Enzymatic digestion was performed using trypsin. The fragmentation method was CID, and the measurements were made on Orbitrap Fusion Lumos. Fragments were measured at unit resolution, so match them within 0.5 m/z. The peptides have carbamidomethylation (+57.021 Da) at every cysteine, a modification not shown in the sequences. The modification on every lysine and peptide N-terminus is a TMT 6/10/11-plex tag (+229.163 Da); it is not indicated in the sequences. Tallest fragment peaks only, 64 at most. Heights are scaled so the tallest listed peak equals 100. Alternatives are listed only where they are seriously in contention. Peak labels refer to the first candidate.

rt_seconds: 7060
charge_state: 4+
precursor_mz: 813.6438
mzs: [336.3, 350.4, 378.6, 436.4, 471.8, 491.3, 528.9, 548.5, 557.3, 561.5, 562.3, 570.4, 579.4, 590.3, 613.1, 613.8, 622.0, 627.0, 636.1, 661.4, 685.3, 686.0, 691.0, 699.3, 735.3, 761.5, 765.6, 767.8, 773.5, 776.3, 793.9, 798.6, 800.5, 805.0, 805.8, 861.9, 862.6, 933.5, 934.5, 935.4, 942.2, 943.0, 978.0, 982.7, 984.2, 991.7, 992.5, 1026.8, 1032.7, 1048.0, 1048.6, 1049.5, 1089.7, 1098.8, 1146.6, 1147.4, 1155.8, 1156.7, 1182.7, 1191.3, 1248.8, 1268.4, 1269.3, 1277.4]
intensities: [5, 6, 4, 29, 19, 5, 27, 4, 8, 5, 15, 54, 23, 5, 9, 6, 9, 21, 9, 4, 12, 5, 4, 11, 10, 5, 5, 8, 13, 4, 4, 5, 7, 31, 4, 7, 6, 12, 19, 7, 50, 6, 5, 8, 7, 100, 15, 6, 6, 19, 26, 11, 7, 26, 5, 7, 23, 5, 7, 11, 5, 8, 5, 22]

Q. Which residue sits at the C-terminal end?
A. It is arginine (R).

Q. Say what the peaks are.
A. 590.3 -> y5+, 776.3 -> y6+ +W, 934.5 -> y8+ +GT, 1049.5 -> y9+ +D, 761.5 -> y11++ +KD, 805.0 -> y12++ +S, 861.9 -> y13++ +N, 942.2 -> y14++ +C, 991.7 -> y15++ +V, 1048.0 -> y16++ +I, 1098.8 -> y17++ +T, 1155.8 -> y18++ +N, 1191.3 -> y19++ +A, 1248.8 -> y20++ +D, 1277.4 -> y21++ +G, 491.3 -> b2+ +FN, 562.3 -> b3+ +A, 699.3 -> b4+ +H, 350.4 -> b4++, 436.4 -> b6++ +GD, 471.8 -> b7++ +A, 528.9 -> b8++ +N, 579.4 -> b9++ +T, 636.1 -> b10++ +I, 685.3 -> b11++ +V, 765.6 -> b12++ +C, 735.3 -> b16+++, 773.5 -> b17+++ +D, 570.4 -> b9-H2O++, 935.4 -> y8+ iso1

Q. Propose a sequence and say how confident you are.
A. FNAHGDANTIVCNSKDDGTWGTEQR
Confidence: 0.99

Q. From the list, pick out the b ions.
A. b2, b3, b4, b6, b7, b8, b9, b10, b11, b12, b16 and b17.